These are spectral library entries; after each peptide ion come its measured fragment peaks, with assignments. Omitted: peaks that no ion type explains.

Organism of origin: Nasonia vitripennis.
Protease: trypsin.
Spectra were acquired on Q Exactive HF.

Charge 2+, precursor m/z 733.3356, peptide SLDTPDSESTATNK
129.102	15 y1-H2O
147.112	5 y1
173.128	79 a2
189.087	5 internal-ST
201.123	36 b2
213.085	4 internal-PD
217.081	34 internal-DT
261.155	12 y2
316.149	28 b3
362.203	4 y3
399.186	5 b4-H2O
417.196	18 b4
433.241	3 y4
525.241	16 y10++
534.283	4 y5
575.761	9 y11++
621.317	10 y6
624.271	5 y12-H2O++
724.337	5 precursor-H2O++
837.386	12 y8
952.433	10 y9
1031.451	4 y10-H2O
1049.472	100 y10
1150.522	10 y11
1247.537	5 y12-H2O
1265.548	28 y12
Confidence in the match: confident, 99%

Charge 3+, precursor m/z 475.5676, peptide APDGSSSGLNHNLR
110.071	43 imm(H)
141.102	85 a2
169.097	32 b2
175.118	43 y1
258.143	6 internal-SGL
270.107	6 internal-PDG
270.154	19 y4++
284.123	8 b3
288.203	8 y2
383.721	6 y6++
402.243	38 y3
412.229	9 y7++
451.888	98 y13+++
455.746	24 y8++
499.262	29 y9++
539.304	45 y4
542.780	33 y10++
562.775	17 y11-NH3++
571.288	93 y11++
619.798	22 y12-H2O++
620.291	30 y12-NH3++
628.801	100 y12++
653.346	63 y5
668.820	7 y13-NH3++
677.329	22 y13++
766.422	9 y6
823.448	39 y7
910.484	27 y8
997.518	19 y9
Confidence in the match: confident, 99%